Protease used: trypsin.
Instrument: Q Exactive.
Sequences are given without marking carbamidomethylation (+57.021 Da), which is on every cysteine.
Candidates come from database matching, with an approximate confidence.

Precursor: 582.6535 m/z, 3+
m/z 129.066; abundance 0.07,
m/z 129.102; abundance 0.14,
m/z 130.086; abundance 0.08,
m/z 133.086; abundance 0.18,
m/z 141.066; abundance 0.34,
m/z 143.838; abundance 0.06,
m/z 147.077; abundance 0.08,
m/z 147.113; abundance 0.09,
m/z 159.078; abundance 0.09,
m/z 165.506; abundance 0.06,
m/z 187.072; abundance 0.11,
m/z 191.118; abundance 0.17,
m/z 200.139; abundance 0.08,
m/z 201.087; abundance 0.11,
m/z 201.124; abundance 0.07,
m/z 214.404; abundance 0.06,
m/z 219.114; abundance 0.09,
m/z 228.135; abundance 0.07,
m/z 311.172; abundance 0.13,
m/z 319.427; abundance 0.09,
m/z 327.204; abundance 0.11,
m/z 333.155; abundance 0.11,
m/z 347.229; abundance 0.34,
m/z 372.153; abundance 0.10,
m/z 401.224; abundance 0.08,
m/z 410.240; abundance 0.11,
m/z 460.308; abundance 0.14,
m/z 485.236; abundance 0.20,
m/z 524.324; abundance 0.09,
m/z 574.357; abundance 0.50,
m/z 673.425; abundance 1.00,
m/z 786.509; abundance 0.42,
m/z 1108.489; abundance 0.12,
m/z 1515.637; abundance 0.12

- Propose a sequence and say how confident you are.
  ADLNAFAEQLVNLTVK
How sure: almost certain, 99%

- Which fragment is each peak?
  673.425 is y6+, 574.357 is y5+, 786.509 is y7+, 347.229 is y3+, 485.236 is b5+, 191.118 is AF-CO internal, 129.102 is y1-H2O+, 327.204 is LVN internal, 333.155 is NAF internal, 201.087 is AE internal, 187.072 is b2+, 147.113 is y1+, 159.078 is a2+, 219.114 is AF internal, 130.086 is y1-NH3+, 200.139 is LN-CO internal, 228.135 is LN internal, 201.124 is TV internal

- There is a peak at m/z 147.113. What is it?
  The ion y1+ accounts for m/z 147.113: the last residue (K), charge 1+.